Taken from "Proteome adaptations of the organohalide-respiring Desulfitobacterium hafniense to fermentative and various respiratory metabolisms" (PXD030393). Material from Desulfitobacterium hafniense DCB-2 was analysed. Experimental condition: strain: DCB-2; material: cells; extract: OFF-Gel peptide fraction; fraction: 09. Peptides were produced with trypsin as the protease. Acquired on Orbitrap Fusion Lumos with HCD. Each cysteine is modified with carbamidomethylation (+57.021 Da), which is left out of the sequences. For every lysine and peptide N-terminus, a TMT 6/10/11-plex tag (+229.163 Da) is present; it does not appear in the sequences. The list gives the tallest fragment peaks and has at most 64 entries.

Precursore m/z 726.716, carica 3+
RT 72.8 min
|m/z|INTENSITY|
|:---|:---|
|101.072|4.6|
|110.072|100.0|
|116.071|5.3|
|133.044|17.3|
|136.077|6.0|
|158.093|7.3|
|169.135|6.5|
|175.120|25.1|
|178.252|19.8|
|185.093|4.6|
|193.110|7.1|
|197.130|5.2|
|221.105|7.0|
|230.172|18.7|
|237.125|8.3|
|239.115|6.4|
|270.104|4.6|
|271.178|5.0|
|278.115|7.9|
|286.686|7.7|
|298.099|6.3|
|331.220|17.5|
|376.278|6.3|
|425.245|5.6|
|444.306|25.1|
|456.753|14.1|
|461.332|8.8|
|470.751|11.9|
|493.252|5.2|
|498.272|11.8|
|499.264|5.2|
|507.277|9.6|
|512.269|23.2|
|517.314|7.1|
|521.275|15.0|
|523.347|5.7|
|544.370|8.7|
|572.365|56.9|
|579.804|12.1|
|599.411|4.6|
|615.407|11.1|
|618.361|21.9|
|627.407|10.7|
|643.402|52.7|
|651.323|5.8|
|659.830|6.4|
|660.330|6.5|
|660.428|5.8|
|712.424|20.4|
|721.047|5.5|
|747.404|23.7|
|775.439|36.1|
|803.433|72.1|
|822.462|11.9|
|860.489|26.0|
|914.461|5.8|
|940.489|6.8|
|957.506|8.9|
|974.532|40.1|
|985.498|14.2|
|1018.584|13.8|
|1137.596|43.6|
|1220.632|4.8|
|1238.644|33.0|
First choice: TLQACHTYNLETTQIR (secure)
Monoisotopic mass: 2177.1102 Da
Bonds covered: 13 of 15
Precursor neutral mass: 2177.126 Da
Specificity: one end was not made by the enzyme
Order taken from the database: T13-I15
Identified fragments:
mz,ion
101.072,immonium Q
110.072,immonium H
133.044,immonium C(cam)
136.077,immonium Y
158.093,y1-NH3
175.120,y1
221.105,internal-HT-H2O
230.172,whole tag
239.115,internal-HT
270.104,internal-CH-CO
271.178,y2-NH3
278.115,internal-YN
298.099,internal-CH
331.220,b1
444.306,b2
470.751,b6++
512.269,b7-H2O++
517.314,y4
521.275,b7++
544.370,a3
572.365,b3
615.407,a4
618.361,y5
643.402,b4
659.830,b9++
660.330,b9++ isotope
721.047,p-NH3+++
747.404,y6
775.439,a5
803.433,b5
860.489,y7
940.489,b6
957.506,y8-NH3
974.532,y8
1137.596,y9
1220.632,y10-H2O
1238.644,y10